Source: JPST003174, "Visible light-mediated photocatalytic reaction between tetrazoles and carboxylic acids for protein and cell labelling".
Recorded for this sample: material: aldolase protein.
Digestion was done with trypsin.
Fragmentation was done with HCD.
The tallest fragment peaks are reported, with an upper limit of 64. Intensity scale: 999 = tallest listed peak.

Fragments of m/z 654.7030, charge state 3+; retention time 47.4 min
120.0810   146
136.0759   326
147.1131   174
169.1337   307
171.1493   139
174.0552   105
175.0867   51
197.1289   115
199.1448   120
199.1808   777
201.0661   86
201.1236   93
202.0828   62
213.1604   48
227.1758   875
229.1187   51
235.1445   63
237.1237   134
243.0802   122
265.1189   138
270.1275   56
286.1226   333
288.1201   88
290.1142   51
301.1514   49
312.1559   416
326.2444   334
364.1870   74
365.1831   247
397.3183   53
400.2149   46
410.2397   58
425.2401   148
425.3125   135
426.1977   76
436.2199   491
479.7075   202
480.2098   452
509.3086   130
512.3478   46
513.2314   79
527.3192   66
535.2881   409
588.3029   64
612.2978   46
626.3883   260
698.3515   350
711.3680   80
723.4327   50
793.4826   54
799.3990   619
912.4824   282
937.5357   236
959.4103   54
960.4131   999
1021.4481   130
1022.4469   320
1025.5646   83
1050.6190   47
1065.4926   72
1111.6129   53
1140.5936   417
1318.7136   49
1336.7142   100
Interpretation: LLVVSNPVDILTYVAW[+31.9898]K
Confidence: 0.80
Could also be: LIVVSNPVDILTYVAW[+31.9898]K 0.10
Leucine and isoleucine cannot be told apart here.
Precursor neutral mass: 1961.087 Da
What each peak is (first sequence): Y immonium = 136.0759, y1 = 147.1131, int. PV-CO = 169.1337, int. VV-CO = 171.1493, int. PV = 197.1289, int. VV = 199.1448, a2 = 199.1808, int. DI-CO = 201.1236, int. SN = 202.0828, int. LV = 213.1604, b2 = 227.1758, int. DI = 229.1187, int. TY-CO = 237.1237, int. TY = 265.1189, int. AW[+31.9898] = 290.1142, int. VSN = 301.1514, int. PVD = 312.1559, b3 = 326.2444, int. TYV = 364.1870, y2 = 365.1831, a4 = 397.3183, int. PVDI = 425.2401, b4 = 425.3125, int. NPVD = 426.1977, y3 = 436.2199, b5 = 512.3478, y4 = 535.2881, b6 = 626.3883, y5 = 698.3515, y6 = 799.3990, y7 = 912.4824, b9 = 937.5357, y8 = 1025.5646, b10 = 1050.6190, y9 = 1140.5936, y11-H2O = 1318.7136, y11 = 1336.7142